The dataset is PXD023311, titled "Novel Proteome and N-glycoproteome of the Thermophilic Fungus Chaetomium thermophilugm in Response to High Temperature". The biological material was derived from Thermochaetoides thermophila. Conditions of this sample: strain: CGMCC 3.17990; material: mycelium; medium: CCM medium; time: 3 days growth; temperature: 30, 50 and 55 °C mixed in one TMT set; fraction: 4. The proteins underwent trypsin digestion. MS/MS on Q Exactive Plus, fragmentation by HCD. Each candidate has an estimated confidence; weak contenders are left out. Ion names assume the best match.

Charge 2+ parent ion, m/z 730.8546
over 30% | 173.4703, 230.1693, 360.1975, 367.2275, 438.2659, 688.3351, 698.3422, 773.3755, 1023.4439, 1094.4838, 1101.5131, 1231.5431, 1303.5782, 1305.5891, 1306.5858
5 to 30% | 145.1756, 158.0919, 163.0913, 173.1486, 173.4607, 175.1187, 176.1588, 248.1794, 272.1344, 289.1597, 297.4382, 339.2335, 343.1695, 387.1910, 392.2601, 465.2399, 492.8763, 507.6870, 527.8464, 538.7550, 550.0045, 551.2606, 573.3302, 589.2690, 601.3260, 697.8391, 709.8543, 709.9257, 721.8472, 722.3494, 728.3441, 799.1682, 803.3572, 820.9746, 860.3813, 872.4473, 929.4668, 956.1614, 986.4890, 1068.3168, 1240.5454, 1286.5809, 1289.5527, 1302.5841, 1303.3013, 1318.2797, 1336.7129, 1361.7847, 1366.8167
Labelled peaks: 175.12 (y1), 289.16 (y2), 360.20 (y3), 589.27 (y6), 688.34 (y7), 803.36 (y8), 860.38 (y9), 1023.44 (y10), 1094.48 (y11), 367.23 (b1), 438.27 (b2), 601.33 (b3), 773.38 (b5), 872.45 (b6), 929.47 (b7), 465.24 (b7^2+), 986.49 (b8), 1101.51 (b9), 551.26 (b9^2+), 1286.58 (b11), 158.09 (y1-17), 272.13 (y2-17), 343.17 (y3-17), 339.23 (a1), 573.33 (a3), 721.85 (parent-18^2+), 722.35 (parent-17^2+), 230.17 (whole tag)
Best match: [TMT6plex]-HAYGDVGGDANR
Confidence: almost certain
Modifications: a TMT 6/10/11-plex tag on the N-terminus
Elemental formula: C58[13C]4H94N19[15N]O21
Calculated monoisotopic mass: 1459.7007 Da
Mass error: -4.1 ppm
Share of listed intensity explained: 59%
Protein: DNA primase large subunit (CTHT_0068380, G0SH20)
Protein positions: 369-380
Precursor neutral mass: 1459.695 Da
Residues whose order the peaks leave open: none